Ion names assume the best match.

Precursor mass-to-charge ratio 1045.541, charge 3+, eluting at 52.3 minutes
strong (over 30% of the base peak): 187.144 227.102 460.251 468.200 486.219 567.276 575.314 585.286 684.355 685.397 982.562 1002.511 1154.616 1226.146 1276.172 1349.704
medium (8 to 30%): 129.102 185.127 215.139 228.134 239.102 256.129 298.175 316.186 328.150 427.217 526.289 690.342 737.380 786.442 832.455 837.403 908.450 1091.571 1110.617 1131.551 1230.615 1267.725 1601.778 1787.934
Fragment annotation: 227.102: int PE, 228.134: a(2), 256.129: b(2), 298.175: int VPT, 328.150: int PET, 427.217: int PETV, 460.251: y(4), 486.219: b(4), 526.289: int PETVV, 567.276: b(5)-H2O, 585.286: b(5), 684.355: b(6), 685.397: y(6), 786.442: y(7), 982.562: y(9), 1091.571: y(20)^2, 1110.617: y(10), 1226.146: y(23)^2
Top candidate: [+57.0215]-TPETVVPTAPELQISTSTDQPVTPKPTSR
Match confidence: 35%
Lower-ranked matches: something else (65%)
Neutral mass: 3133.601 Da

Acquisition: The sample was sourced from Homo sapiens. The sample: strain: HEK293T; material: nuclear extract pull-down; extract: mononucleosome pull-down, in-gel digest; bait: H2AK119ub1 mononucleosome and unmodified H2A mononucleosome mixed. enzyme=trypsin. Instrument = Q Exactive; fragmentation = HCD.